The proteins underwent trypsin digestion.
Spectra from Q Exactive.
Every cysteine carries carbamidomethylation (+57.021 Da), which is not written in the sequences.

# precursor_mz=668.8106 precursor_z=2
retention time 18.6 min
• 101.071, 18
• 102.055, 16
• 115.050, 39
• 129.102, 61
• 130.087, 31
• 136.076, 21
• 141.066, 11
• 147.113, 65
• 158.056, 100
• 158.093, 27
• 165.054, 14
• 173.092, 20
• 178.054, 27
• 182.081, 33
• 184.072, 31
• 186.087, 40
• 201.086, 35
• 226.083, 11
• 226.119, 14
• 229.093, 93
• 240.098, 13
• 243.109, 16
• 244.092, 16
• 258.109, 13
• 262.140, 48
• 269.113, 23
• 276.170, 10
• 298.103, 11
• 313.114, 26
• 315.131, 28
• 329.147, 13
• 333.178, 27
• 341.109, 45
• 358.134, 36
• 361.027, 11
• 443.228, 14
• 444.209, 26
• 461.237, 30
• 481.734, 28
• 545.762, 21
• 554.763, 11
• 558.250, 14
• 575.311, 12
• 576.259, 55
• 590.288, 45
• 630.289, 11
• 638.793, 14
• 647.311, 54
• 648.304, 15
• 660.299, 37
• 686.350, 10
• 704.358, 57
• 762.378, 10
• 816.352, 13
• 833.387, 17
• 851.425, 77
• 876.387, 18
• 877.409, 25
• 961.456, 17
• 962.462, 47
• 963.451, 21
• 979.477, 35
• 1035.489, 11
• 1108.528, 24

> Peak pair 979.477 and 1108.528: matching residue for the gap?
Gap of 129.051 observed, consistent with residue mass 129.043 for glutamate (E).

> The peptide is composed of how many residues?
11 residues in total.

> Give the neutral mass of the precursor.
It comes to 1335.607 Da, via (m/z − 1.00728) × 2.

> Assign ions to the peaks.
b1: 158.06
b2: 229.09
y7: 851.43
y1: 147.11
y1-H2O: 129.10
y6: 704.36
y5: 576.26
y2: 262.14
y8-NH3: 962.46
b3-NH3: 341.11
y10^2+: 590.29
precursor-NH3^2+: 660.30
b3: 358.13
internal-AE: 201.09
y8: 979.48
y1-NH3: 130.09
y4: 461.24
y8-NH3^2+: 481.73
internal-DQA: 315.13
y3: 333.18
y4-NH3: 444.21
y9: 1108.53
y9-H2O^2+: 545.76
internal-AE-CO: 173.09
b7: 876.39
imm Q: 101.07
internal-DQ: 244.09
imm E: 102.06
y5-H2O: 558.25
y4-H2O: 443.23
internal-EQ: 258.11
internal-AEQ: 329.15
internal-EQ-H2O: 240.10
y9^2+: 554.76
y6-H2O: 686.35
internal-FK: 276.17

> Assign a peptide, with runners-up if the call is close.
  (carb)-NAEQFKDQADK | 90%